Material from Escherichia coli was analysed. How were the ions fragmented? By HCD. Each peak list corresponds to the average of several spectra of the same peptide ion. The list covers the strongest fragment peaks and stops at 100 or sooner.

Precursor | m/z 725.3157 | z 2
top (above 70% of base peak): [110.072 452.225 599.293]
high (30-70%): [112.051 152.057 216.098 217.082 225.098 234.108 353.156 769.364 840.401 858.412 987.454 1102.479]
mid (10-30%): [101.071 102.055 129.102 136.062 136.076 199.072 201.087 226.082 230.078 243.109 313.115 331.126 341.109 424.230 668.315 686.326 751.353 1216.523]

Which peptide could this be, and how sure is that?
HSQVFSTAEDNQS
Chance of being right: 99%

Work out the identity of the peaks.
m/z 101.071: imm Q
m/z 102.055: imm E
m/z 110.072: imm H
m/z 201.087: internal AE
m/z 216.098: y2-H2O
m/z 217.082: y2-NH3
m/z 225.098: b2
m/z 230.078: internal DN
m/z 234.108: y2
m/z 243.109: internal NQ
m/z 331.126: y3-NH3
m/z 353.156: b3
m/z 424.230: a4
m/z 452.225: b4
m/z 599.293: b5
m/z 668.315: b6-H2O
m/z 686.326: b6
m/z 769.364: b7-H2O
m/z 840.401: b8-H2O
m/z 858.412: b8
m/z 987.454: b9
m/z 1102.479: b10
m/z 1216.523: b11

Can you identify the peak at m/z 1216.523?
At m/z 1216.523 the ion is b11, which denotes the first 11 residues (HSQVFSTAEDN), charge 1+.

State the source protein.
Chaperone protein DnaK (dnaK, P0A6Y8), residues 422 to 434.